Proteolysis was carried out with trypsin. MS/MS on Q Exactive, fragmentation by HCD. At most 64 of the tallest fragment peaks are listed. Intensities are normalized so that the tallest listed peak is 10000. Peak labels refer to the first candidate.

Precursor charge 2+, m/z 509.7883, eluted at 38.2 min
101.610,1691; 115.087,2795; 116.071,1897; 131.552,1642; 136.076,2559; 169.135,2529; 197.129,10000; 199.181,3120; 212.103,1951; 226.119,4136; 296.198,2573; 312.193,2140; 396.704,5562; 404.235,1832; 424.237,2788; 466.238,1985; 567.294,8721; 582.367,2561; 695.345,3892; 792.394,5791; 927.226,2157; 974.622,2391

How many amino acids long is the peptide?
The peptide is 9 residues long.

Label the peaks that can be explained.
y4 (466.238), y5 (567.294), y6 (695.345), y7 (792.394), y7 2+ (396.704), a2 (199.181), int. PQ (226.119), immonium Y (136.076)

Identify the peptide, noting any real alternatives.
LLPQTYGAR
Confidence: 0.99

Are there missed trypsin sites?
None.

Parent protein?
Spliceosome associated factor 3, U4/U6 recycling protein (SART3, Q15020), residues 898 to 906.

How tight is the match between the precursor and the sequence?
The m/z calculates to 509.7876, so the error is +1.3 ppm.

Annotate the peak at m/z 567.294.
m/z 567.294 is assigned as y5, that is, the last 5 residues (TYGAR), charge 1+.